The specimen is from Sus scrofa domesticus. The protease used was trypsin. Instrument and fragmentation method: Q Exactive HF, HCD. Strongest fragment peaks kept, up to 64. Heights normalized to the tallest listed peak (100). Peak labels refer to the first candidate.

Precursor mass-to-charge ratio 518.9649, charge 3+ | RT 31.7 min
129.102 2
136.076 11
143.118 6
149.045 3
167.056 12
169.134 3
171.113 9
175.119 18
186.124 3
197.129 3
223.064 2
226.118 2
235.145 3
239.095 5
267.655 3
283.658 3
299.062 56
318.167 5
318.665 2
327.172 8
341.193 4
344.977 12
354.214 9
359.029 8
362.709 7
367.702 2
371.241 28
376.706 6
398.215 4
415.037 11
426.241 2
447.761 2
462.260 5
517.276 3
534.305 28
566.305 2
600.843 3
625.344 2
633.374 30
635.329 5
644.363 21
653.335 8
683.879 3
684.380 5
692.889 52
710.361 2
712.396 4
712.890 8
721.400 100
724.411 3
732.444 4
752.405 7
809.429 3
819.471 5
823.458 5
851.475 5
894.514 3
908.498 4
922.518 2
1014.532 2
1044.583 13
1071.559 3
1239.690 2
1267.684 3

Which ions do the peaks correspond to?
  175.119 y1
  371.241 y3
  186.124 y3^2
  534.305 y4
  267.655 y4^2
  633.374 y5
  732.444 y6
  819.471 y7
  1044.583 y9
  600.843 y10^2
  644.363 y11^2
  692.889 y12^2
  462.260 y12^3
  721.400 y13^2
  171.113 b2
  922.518 b9
  354.214 y3-NH3
  517.276 y4-NH3
  683.879 y12-H2O^2
  684.380 y12-NH3^2
  712.396 y13-H2O^2
  712.890 y13-NH3^2
  143.118 a2
  894.514 a9
  169.134 int(PV-CO)
  197.129 int(PV)
  226.118 int(PQ)
  341.193 int(PSR)
  398.215 int(GPSR)
  566.305 int(PSRPQ)
  653.335 int(PSRPQS)
  136.076 Imm-Y

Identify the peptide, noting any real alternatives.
{"LGPSRPQSVVYPVR": "99%"}